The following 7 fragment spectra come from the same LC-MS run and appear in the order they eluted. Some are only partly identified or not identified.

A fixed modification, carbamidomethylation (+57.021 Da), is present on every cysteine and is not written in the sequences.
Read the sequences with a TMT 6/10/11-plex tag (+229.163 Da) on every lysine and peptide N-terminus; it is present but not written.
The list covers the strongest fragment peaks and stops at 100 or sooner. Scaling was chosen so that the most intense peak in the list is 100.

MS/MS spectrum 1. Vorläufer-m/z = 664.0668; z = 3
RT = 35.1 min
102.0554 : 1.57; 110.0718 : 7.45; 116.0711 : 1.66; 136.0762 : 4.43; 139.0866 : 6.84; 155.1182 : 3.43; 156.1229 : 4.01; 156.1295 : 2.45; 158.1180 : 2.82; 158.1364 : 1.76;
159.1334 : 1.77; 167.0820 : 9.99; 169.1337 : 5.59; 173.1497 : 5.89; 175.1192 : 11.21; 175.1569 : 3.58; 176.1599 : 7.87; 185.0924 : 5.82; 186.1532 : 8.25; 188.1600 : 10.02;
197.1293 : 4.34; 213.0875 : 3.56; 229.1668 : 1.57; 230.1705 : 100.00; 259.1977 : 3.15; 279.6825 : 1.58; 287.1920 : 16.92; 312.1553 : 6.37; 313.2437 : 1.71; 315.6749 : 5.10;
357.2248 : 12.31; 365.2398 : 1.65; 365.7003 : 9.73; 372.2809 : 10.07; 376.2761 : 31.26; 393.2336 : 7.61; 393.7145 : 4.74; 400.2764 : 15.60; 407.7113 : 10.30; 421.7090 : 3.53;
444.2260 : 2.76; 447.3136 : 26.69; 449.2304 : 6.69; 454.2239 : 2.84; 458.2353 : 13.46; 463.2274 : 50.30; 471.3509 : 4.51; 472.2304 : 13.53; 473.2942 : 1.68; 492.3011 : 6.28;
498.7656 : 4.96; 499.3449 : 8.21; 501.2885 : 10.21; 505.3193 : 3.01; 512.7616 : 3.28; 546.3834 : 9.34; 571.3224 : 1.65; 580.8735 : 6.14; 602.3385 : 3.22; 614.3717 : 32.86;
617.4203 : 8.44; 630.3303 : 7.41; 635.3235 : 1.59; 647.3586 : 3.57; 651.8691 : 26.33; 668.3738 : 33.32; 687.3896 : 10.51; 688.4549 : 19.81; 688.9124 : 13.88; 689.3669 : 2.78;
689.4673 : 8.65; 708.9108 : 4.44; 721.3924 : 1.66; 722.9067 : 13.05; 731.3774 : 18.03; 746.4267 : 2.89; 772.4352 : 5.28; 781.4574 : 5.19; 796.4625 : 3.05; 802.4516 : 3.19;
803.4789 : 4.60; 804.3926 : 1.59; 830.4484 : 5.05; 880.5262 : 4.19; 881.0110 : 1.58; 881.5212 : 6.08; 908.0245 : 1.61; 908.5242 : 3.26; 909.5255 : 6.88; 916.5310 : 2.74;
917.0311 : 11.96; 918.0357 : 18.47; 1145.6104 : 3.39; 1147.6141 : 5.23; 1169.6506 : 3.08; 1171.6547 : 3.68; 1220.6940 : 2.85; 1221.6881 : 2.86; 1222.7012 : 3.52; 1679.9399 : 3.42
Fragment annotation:
mz,ion
376.2761,y1
447.3136,y2
546.3834,y3
617.4203,y4
688.4549,y5
803.4789,y6
580.8735,y7++
688.9124,y9++
746.4267,y10++
287.1920,b1
400.2764,b2
499.3449,b3
614.3717,b4
830.4484,b6
651.8691,b8++
687.3896,b9++
722.9067,b10++
772.4352,b11++
259.1977,a1
372.2809,a2
471.3509,a3
802.4516,a6
602.3385,int(EKD)
689.3669,int(DSEK)
102.0554,Imm-E
230.1705,whole tag
Top candidate: GLVDSEKDAAVAK
Probability correct: 99%
PTMs: only the fixed ones
Precursor error: +3.6 ppm
Organism: Mus musculus
Cleavage: one end was not made by the enzyme

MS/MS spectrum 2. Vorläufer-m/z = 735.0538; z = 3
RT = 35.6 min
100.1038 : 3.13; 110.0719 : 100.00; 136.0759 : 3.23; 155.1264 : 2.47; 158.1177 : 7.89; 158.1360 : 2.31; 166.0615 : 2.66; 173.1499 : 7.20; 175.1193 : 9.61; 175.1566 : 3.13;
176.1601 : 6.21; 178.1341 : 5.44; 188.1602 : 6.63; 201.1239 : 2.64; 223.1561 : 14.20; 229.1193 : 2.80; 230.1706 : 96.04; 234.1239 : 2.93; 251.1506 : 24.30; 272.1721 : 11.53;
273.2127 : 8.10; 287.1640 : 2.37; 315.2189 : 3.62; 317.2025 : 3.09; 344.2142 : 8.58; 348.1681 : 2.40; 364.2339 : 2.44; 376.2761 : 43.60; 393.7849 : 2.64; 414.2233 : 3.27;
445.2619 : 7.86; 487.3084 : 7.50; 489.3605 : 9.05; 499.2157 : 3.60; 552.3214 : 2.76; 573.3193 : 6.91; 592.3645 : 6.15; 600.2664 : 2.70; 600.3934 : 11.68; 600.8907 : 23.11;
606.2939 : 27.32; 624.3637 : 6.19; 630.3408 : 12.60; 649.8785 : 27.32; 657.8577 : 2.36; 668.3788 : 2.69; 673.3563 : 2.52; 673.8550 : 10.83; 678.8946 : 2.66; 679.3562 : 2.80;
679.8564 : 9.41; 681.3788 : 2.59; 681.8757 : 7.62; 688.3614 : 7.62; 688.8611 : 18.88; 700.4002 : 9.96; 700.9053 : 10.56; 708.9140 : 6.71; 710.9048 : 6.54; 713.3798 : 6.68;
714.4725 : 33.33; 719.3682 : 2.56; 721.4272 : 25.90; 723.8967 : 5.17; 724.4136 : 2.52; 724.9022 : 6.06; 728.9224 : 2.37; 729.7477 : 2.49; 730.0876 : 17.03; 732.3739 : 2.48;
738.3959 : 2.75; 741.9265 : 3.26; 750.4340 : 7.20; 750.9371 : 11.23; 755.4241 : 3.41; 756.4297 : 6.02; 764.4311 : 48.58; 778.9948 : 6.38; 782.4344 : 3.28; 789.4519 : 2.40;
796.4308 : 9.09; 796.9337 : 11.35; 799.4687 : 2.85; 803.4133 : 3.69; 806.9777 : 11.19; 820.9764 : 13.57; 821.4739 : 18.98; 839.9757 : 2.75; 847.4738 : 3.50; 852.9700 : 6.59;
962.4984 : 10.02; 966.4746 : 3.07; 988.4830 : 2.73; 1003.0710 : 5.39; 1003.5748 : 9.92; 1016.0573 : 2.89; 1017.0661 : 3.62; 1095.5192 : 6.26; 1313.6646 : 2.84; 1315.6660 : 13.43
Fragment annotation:
mz,ion
499.2157,y4
344.2142,b1
445.2619,b2
573.3193,b3
630.3408,b4
624.3637,b7++
681.8757,b8++
796.4308,b10++
852.9700,b11++
713.3798,b5-CH4SO
110.0719,Imm-H
230.1706,whole tag
796.9337,b10++ M+1
Top candidate: NTQGM(ox)LKDTQLHLDD
Probability correct: 80%

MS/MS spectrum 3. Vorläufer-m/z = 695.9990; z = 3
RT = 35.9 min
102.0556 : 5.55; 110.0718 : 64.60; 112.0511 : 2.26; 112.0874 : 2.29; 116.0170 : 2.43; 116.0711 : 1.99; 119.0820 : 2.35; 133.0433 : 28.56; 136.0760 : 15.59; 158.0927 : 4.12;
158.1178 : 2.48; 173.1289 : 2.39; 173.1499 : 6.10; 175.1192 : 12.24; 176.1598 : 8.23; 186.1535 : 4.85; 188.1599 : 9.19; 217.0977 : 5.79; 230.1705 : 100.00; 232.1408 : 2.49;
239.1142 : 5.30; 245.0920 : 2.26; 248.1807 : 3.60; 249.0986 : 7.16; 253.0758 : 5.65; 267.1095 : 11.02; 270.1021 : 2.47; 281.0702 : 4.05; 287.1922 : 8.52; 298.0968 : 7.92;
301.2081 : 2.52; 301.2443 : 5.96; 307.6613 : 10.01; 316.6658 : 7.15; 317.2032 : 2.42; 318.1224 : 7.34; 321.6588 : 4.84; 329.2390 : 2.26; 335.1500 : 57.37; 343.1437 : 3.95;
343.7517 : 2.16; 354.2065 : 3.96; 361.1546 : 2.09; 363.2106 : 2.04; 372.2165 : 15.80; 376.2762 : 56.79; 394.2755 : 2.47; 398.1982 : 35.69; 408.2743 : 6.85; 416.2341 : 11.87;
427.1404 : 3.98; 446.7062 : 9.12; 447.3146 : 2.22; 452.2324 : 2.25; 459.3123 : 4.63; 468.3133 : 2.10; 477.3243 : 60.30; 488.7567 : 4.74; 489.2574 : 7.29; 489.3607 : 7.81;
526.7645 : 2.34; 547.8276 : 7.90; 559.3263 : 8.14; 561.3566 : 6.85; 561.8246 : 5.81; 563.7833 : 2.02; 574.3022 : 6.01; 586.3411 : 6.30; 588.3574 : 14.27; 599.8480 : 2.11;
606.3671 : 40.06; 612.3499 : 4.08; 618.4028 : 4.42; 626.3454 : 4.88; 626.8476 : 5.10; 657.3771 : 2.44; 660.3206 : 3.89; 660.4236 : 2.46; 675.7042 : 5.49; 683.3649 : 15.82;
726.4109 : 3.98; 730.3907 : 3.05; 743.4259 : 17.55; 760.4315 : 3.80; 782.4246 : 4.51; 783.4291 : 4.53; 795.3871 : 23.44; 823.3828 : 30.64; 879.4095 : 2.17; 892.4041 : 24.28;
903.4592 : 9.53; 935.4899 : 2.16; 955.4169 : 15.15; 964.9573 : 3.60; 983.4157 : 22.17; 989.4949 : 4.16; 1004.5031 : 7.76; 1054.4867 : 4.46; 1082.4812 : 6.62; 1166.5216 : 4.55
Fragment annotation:
mz,ion
376.2762,y1
477.3243,y2
606.3671,y3
743.4259,y4
372.2165,y4++
903.4592,y5
452.2324,y5++
1004.5031,y6
287.1922,b1
416.2341,b2
660.3206,b4
823.3828,b5
983.4157,b6
1082.4812,b7
459.3123,y2-H2O
588.3574,y3-H2O
363.2106,y4-H2O++
795.3871,a5
955.4169,a6
1054.4867,a7
343.1437,int(CVT-H2O)
361.1546,int(CVT)
427.1404,int(CHE)
102.0556,Imm-E
110.0718,Imm-H
133.0433,Imm-C(cam)
136.0760,Imm-Y
230.1705,whole tag
Top candidate: GED(-h2o)FYCVTCHETK
Probability correct: 85%
PTMs: dehydration on D3
Precursor error: +2.4 ppm
Organism: Mus musculus

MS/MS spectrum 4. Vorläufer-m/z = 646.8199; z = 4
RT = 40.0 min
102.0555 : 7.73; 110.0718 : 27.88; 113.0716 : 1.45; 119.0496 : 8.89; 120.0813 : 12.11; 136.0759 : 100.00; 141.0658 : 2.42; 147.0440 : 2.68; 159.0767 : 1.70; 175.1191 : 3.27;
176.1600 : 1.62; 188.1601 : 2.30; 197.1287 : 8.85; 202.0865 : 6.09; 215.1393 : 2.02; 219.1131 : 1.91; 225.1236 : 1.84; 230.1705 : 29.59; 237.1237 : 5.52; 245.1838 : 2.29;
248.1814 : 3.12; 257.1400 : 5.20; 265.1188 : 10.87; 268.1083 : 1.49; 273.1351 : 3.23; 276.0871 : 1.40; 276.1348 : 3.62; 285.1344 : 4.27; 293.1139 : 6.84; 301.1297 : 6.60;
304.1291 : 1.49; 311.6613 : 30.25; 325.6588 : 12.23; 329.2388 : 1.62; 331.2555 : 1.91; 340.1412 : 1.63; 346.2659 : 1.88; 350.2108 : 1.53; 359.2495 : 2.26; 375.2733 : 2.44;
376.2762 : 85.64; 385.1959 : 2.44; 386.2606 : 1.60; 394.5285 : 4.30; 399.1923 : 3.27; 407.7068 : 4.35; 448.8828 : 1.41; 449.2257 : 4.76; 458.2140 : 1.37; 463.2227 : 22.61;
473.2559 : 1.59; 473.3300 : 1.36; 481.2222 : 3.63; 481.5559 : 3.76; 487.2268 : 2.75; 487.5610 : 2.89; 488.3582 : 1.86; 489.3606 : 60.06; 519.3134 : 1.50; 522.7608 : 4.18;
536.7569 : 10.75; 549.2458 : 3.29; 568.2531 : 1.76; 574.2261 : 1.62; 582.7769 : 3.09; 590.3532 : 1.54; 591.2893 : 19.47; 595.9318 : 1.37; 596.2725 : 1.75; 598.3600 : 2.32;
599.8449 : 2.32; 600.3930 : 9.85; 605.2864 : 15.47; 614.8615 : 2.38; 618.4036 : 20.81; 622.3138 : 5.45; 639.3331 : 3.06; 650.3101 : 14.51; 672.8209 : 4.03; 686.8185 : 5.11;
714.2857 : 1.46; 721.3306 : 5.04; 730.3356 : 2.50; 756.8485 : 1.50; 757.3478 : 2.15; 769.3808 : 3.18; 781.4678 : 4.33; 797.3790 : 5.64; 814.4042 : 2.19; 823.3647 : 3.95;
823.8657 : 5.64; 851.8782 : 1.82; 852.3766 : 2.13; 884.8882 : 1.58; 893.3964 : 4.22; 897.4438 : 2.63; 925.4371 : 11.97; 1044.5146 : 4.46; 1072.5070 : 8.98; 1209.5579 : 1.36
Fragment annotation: no ion series assigned
Top candidate: unassigned

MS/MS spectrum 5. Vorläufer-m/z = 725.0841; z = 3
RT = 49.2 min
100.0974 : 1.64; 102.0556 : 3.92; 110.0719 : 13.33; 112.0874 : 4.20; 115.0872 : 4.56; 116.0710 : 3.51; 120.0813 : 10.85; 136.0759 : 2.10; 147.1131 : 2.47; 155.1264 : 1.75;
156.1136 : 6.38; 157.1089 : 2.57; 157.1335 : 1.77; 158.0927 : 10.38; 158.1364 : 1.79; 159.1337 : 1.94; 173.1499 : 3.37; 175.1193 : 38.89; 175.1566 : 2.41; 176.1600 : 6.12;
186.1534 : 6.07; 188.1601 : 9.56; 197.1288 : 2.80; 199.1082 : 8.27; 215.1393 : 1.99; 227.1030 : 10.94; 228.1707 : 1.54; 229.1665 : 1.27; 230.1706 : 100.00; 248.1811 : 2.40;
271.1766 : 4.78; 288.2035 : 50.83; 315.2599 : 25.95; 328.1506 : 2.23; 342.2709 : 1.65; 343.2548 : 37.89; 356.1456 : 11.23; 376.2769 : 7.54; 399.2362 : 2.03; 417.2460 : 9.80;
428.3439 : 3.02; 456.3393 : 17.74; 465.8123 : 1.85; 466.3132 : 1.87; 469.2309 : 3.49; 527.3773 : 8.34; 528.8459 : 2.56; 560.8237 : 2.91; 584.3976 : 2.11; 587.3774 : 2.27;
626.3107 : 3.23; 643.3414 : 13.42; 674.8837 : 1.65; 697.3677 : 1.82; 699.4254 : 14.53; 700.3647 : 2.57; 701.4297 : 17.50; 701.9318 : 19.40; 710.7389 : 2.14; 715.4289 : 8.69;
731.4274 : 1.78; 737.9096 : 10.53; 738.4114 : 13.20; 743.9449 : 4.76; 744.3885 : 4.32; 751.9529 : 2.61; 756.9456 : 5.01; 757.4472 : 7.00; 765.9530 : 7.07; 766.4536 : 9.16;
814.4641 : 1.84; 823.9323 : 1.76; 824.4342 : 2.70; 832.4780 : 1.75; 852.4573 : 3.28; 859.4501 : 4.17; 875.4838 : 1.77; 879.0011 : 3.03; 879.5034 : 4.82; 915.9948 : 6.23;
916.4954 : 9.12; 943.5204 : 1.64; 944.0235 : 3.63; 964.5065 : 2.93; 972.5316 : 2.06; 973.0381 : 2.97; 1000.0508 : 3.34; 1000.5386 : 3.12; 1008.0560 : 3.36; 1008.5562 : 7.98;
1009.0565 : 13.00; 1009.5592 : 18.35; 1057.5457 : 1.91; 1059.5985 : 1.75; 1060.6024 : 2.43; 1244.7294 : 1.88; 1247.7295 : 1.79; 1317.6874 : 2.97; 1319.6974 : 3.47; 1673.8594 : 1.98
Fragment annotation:
mz,ion
175.1193,y1
288.2035,y2
417.2460,y3
643.3414,y5
744.3885,y6
737.9096,y10++
823.9323,y12++
859.4501,y13++
915.9948,y14++
343.2548,b1
456.3393,b2
527.3773,b3
584.3976,b4
699.4254,b5
528.8459,b6++
715.4289,b9++
765.9530,b10++
879.0011,b12++
943.5204,b13++
157.1089,y1-H2O
158.0927,y1-NH3
271.1766,y2-NH3
399.2362,y3-H2O
626.3107,y5-NH3
756.9456,b10-H2O++
315.2599,a1
428.3439,a2
197.1288,int(IT-H2O)
199.1082,int(TP)
215.1393,int(IT)
227.1030,int(PE)
328.1506,int(TPE)
356.1456,int(PEE)
469.2309,int(PEEL)
731.4274,int(KN(-nh3)YI)
102.0556,Imm-E
112.0874,Imm-R-NH3
136.0759,Imm-Y
230.1706,whole tag
738.4114,y10++ M+1
757.4472,b10-H2O++ M+1
766.4536,b10++ M+1
824.4342,y12++ M+1
879.5034,b12++ M+1
916.4954,y14++ M+1
944.0235,b13++ M+1
Top candidate: ILAGDKN(-nh3)YITPEELR
Probability correct: 70%

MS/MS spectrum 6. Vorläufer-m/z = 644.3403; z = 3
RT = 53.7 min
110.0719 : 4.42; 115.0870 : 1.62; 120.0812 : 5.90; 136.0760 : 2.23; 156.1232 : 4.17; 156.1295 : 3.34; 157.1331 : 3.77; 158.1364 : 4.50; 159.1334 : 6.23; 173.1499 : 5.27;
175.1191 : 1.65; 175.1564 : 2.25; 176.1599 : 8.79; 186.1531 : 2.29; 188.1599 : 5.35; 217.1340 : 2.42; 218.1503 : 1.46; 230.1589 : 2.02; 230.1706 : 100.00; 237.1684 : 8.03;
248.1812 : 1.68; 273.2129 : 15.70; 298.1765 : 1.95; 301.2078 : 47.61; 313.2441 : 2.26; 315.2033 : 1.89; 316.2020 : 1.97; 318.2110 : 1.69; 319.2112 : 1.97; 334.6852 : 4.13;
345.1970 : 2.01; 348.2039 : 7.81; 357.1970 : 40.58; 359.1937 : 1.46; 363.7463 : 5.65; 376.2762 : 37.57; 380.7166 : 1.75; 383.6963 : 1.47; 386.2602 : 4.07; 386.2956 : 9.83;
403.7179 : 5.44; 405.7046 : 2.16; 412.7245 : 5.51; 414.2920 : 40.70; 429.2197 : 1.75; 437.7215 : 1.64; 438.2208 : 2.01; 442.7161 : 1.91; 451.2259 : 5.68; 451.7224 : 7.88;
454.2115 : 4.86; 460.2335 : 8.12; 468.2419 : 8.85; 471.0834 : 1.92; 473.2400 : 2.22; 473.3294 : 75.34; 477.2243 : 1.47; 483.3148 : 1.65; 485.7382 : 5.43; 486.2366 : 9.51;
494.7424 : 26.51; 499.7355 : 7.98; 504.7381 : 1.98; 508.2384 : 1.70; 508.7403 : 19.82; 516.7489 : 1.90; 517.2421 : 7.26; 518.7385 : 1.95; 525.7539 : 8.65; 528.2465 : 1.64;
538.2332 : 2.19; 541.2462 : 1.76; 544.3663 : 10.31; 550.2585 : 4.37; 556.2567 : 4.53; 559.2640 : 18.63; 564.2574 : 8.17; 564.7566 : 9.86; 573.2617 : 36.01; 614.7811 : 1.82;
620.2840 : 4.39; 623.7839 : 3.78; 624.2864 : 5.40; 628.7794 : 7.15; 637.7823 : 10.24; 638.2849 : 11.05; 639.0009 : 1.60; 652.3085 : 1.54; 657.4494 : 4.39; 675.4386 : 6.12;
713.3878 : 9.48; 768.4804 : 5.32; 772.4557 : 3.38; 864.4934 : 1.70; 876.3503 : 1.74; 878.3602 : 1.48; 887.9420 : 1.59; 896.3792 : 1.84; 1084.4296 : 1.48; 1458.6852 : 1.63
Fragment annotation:
mz,ion
376.2762,y1
473.3294,y2
237.1684,y2++
544.3663,y3
657.4494,y4
412.7245,y5++
345.1970,b1
637.7823,b9++
1458.6852,b11
468.2419,y6-NH3++
628.7794,b9-H2O++
110.0719,Imm-H
230.1706,whole tag
638.2849,b9++ M+1
Top candidate: DLASHPEQELAPK, carrying a potassium ion in place of a proton (+37.956 Da) at an undetermined site
Probability correct: 90%
Organism: Mus musculus

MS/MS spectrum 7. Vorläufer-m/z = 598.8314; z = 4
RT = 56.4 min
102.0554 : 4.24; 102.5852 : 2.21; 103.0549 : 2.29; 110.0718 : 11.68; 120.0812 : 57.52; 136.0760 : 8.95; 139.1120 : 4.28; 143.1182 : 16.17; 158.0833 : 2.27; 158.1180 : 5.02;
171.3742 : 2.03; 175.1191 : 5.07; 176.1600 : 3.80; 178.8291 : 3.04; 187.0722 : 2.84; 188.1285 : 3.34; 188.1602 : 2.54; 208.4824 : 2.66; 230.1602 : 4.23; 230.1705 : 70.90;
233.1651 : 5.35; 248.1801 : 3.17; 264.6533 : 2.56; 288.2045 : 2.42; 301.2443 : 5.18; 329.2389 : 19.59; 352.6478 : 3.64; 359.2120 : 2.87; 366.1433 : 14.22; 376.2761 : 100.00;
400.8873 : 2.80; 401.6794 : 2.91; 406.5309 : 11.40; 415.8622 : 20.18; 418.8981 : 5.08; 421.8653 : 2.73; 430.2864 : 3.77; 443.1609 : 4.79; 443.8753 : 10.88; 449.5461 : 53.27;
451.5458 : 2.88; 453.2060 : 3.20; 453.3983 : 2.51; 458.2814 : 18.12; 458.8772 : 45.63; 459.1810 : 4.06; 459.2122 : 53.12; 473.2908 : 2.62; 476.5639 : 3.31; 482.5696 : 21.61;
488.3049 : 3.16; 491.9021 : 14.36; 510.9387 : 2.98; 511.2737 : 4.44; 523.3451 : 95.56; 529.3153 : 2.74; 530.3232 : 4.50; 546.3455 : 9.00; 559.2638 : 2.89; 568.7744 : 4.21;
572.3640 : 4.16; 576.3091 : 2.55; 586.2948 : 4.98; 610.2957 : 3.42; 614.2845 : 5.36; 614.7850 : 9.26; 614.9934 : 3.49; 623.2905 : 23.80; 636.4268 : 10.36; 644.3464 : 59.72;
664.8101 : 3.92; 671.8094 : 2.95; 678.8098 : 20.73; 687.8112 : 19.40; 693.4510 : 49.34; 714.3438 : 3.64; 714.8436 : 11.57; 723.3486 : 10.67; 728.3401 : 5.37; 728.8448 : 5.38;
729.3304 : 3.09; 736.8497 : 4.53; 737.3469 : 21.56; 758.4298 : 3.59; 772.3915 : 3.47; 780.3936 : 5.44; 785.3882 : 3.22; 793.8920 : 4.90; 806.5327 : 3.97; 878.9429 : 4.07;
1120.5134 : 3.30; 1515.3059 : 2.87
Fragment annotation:
mz,ion
376.2761,y1
523.3451,y2
636.4268,y3
693.4510,y4
806.5327,y5
329.2389,b1
458.2814,b2
529.3153,b3
559.2638,b9++
623.2905,b10++
687.8112,b11++
737.3469,b12++
793.8920,b13++
878.9429,b15++
614.2845,b10-H2O++
678.8098,b11-H2O++
728.3401,b12-H2O++
301.2443,a1
430.2864,a2
102.0554,Imm-E
110.0718,Imm-H
120.0812,Imm-F
230.1705,whole tag
728.8448,b12-H2O++ M+1
Top candidate: VEADLAGHGQEVLIGLFK with a calcium ion in place of two protons (+37.947 Da) (unlocalised)
Probability correct: 90%
Organism: Mus musculus

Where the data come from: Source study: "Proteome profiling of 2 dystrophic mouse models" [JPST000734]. The sample comes from Mus musculus. Recorded for this sample: strain: C57BL/6 background; material: tibialis anterior muscle; health: mixed: healthy and Duchenne muscular dystrophy models; time: 80 weeks of age; multiplexed genotypes: wild type, mdx, mdx52 (3 mice each); fraction: IEF fraction 57. Digested with trypsin. The measurements used Q Exactive as the mass spectrometer and HCD for fragmentation.